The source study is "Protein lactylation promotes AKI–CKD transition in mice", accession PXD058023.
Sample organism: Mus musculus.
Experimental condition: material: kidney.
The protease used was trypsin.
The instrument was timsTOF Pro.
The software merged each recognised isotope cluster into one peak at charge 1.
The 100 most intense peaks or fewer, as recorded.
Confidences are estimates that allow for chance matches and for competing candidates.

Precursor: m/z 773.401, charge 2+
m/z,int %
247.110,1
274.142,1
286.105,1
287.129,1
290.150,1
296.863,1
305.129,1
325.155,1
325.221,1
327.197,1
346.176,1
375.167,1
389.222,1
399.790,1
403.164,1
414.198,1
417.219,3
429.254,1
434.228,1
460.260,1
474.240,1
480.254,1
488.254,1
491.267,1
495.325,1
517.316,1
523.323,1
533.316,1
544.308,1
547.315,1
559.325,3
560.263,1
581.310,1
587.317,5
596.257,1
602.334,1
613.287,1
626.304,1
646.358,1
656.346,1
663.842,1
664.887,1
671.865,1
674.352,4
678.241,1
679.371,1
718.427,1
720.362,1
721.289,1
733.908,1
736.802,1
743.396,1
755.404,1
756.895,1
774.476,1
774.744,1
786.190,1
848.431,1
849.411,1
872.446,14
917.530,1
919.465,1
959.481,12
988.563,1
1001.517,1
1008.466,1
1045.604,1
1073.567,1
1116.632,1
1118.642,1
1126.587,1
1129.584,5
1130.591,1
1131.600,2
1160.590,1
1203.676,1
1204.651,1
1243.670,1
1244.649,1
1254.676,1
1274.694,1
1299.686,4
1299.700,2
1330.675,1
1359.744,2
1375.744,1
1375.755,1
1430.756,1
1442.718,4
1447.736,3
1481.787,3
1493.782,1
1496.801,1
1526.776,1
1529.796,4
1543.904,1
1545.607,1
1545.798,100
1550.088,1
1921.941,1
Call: VM[Oxidation]GLGLSPEEK[hydroxyisobutyryl]QR
How sure: very weak, 35%
Alternative assignments: none of these (moderate, 65%)
Annotated peaks: 247.110 (b2); 375.167 (M[Oxidation]GLG internal); 389.222 (a4); 417.219 (b4); 474.240 (b5); 517.316 (y3); 523.323 (b6-CH4SO); 559.325 (a6); 587.317 (b6); 646.358 (y4); 656.346 (b7-H2O); 674.352 (b7); 872.446 (y6); 959.481 (y7); 1129.584 (y9); 1130.591 (y9 isotope); 1299.686 (y11); 1545.798 (precursor)